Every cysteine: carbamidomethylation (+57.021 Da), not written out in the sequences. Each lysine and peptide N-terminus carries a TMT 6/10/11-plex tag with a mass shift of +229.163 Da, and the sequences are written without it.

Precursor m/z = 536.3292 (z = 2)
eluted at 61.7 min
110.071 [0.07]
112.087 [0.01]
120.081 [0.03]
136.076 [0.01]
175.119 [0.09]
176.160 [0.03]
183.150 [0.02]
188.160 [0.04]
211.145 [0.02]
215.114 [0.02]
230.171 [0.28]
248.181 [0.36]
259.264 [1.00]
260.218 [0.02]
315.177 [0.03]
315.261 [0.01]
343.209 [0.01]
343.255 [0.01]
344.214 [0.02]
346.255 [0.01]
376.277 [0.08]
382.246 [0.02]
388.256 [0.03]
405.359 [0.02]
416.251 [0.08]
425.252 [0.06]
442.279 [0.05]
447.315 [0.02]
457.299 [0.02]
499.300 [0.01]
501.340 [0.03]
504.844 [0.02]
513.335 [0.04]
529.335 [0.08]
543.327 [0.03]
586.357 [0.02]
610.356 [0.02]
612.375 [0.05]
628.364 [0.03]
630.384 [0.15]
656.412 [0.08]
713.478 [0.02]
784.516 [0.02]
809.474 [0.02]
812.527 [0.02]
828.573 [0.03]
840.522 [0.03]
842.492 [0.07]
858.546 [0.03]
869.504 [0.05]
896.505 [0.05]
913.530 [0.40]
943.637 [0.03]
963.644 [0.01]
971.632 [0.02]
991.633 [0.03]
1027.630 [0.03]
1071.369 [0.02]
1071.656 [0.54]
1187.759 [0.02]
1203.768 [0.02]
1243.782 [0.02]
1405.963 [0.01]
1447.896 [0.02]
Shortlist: {"WITPLGR": "99%"}
PTMs: only the fixed ones
Explained intensity: 36%
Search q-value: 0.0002
Organism: Bacillus subtilis
Measured neutral mass: 1070.644 Da
Annotation:
| m/z | ion |
|---|---|
| 112.087 | imm. R-NH3 |
| 175.119 | y1 |
| 215.114 | y2-NH3 |
| 230.171 | whole tag |
| 388.256 | a1 |
| 416.251 | b1 |
| 425.252 | y4-NH3 |
| 442.279 | y4 |
| 501.340 | a2 |
| 529.335 | b2 |
| 543.327 | y5 |
| 612.375 | b3-H2O |
| 630.384 | b3 |
| 656.412 | y6 |
| 812.527 | a5 |
| 840.522 | b5 |
| 1071.656 | parent |

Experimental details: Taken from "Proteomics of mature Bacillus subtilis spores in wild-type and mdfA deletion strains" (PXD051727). Organism of origin: Bacillus subtilis PY79. Experimental condition: strain: PY79; material: mature spores; extract: high pH reversed-phase peptide fraction; fraction: 8. Digestion enzyme: trypsin. The instrument in this experiment was Orbitrap Fusion.